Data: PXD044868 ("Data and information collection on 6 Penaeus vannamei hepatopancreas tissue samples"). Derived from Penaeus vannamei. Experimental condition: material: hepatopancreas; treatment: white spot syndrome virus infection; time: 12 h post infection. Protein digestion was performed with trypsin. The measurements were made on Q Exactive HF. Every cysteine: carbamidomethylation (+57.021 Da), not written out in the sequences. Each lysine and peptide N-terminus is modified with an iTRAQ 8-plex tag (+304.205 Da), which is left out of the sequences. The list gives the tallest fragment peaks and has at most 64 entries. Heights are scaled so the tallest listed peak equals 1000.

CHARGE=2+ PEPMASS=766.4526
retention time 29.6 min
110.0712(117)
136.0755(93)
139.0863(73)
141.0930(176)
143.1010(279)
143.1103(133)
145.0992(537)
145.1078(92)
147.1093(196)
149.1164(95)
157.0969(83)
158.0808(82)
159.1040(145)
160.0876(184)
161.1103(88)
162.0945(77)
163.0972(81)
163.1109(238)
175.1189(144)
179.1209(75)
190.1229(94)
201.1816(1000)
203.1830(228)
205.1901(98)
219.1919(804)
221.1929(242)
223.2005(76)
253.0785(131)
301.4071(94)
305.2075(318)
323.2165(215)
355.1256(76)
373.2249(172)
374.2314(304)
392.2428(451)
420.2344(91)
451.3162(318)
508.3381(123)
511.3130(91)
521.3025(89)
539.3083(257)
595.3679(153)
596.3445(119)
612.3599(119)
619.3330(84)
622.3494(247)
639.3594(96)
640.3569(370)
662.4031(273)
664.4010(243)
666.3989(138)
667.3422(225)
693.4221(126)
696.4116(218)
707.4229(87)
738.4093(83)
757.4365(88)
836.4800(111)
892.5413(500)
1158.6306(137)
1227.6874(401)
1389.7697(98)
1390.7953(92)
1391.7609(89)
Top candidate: SFTPVTSGK (prob. 99%)
Monoisotopic mass: 1530.8867 Da
Precursor mass error: +2.6 ppm
Bonds covered: 7 of 8
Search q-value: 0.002
Neutral mass: 1530.891 Da
Termini: one end was not made by the enzyme
Residues the ladder does not order: P4-V5
Peak assignments:
451.3162 y(1)
508.3381 y(2)
595.3679 y(3)
696.4116 y(4)
892.5413 y(6)
392.2428 b(1)
539.3083 b(2)
640.3569 b(3)
836.4800 b(5)
521.3025 b(2)-H2O
622.3494 b(3)-H2O
511.3130 a(2)
612.3599 a(3)
757.4365 p-H2O++